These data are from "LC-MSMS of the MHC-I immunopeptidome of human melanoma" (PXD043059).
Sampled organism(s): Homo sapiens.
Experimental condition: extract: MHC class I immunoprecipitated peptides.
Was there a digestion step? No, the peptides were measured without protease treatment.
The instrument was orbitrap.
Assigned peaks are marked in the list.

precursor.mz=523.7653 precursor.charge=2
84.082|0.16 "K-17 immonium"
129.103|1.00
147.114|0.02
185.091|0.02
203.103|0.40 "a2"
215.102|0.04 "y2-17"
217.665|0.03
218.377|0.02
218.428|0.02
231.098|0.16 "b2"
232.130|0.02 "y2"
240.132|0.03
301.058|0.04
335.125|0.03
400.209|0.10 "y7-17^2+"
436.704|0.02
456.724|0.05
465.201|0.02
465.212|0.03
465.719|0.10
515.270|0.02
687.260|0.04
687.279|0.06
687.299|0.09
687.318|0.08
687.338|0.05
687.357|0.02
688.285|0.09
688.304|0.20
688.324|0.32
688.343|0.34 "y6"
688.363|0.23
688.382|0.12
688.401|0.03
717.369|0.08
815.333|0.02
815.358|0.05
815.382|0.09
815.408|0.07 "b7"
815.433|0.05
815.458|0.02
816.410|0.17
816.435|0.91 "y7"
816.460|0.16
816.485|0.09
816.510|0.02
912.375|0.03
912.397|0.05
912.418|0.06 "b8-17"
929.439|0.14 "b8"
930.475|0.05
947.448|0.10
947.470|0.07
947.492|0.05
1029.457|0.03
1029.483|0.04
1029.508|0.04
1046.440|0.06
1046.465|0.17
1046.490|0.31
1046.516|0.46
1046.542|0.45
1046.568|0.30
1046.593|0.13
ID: TEKGNERNV (prob. 98%)
Molecular formula: C41H71N15O17
Explained intensity: 29%
Bonds covered: 4 of 8
Source protein: Cilia- and flagella-associated protein 97 (CFAP97, Q9P2B7)
Protein's organism: Homo sapiens
Measured neutral mass: 1045.516 Da